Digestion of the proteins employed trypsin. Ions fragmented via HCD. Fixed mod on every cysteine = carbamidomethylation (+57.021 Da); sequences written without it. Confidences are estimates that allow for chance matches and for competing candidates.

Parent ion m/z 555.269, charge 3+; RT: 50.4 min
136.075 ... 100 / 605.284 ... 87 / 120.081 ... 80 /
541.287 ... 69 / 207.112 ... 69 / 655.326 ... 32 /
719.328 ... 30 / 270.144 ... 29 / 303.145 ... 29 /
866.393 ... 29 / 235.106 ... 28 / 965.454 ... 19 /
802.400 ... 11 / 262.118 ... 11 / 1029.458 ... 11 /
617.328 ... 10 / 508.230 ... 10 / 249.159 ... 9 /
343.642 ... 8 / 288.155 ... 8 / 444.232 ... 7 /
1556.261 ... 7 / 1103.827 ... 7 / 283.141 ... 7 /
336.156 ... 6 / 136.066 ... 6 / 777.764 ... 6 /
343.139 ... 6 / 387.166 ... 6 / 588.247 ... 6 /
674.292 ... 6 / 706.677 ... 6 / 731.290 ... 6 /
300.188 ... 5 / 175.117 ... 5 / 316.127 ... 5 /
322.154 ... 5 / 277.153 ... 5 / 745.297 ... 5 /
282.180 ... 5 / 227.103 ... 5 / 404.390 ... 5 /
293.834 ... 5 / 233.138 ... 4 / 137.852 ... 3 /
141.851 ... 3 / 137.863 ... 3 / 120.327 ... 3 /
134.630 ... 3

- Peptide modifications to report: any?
  Yes, the peptide bears oxidation on M12.

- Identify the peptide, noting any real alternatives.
  #1 AYTSVLYFNPWM[+15.9949]R: 0.99

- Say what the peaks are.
  120.081 imm F; 136.075 imm Y; 175.117 y1; 207.112 a2; 235.106 b2; 249.159 internal-LY-CO; 262.118 internal-FN; 270.144 internal-TSV-H2O; 277.153 internal-LY; 288.155 internal-TSV; 303.145 y4^2; 322.154 y2; 336.156 b3; 444.232 y3-CH4SO; 508.230 y3; 541.287 y4-CH4SO; 605.284 y4; 617.328 b6-H2O; 655.326 y5-CH4SO; 719.328 y5; 802.400 y6-CH4SO; 866.393 y6; 965.454 y7-CH4SO; 1029.458 y7

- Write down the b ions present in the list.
  b2 and b3.

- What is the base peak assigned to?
  m/z 136.075 = imm Y; the immonium ion of tyrosine.